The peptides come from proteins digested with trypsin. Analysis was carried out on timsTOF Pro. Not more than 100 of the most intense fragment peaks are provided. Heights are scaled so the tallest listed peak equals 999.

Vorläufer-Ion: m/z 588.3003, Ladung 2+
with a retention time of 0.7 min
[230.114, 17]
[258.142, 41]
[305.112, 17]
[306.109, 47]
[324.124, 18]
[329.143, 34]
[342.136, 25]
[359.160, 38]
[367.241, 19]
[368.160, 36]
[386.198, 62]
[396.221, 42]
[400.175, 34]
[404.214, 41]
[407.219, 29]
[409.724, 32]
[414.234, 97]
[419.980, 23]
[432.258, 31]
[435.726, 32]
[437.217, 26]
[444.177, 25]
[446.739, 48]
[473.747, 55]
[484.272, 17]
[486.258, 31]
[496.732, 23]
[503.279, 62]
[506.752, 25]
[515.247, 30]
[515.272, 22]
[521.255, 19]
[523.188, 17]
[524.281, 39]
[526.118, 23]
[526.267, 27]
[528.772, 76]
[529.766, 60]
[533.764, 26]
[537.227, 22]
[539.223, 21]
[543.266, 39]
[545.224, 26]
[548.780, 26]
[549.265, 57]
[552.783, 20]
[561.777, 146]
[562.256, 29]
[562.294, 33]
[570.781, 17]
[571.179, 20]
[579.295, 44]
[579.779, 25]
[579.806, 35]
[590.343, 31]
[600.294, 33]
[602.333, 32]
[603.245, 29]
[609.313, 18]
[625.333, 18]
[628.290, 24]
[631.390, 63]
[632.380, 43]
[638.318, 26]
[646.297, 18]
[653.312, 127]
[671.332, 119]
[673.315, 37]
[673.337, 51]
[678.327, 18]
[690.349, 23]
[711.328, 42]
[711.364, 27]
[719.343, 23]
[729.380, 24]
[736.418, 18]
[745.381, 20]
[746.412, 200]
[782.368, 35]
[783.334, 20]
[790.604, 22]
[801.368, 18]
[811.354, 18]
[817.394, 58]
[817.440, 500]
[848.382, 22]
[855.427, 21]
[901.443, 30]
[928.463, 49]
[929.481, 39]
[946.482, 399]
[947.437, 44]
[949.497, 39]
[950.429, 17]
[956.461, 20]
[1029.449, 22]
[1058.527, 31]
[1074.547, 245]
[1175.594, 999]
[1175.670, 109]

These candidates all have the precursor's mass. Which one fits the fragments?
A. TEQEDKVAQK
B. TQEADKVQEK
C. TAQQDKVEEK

Answer: B (TQEADKVQEK). Ion types: b and y; matched: 5 for A, 13 for B and 3 for C.

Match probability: 99%
Assigned peaks:
- y3, 404.214
- y4, 503.279
- y5, 631.390
- y6, 746.412
- y7, 817.440
- y8, 946.482
- y8++, 473.747
- y9, 1074.547
- b2, 230.114
- b3, 359.160
- b5, 545.224
- b6, 673.315
- b9++, 515.247
- y2-H2O, 258.142
- y3-H2O, 386.198
- y4-NH3, 486.258
- y6-NH3, 729.380
- y8-H2O, 928.463
- y9-H2O++, 528.772
- b3-NH3, 342.136
- parent-H2O++, 579.295
- parent-NH3++, 579.779
- parent, 1175.594
- int(ADKV), 414.234
- int(QEAD), 444.177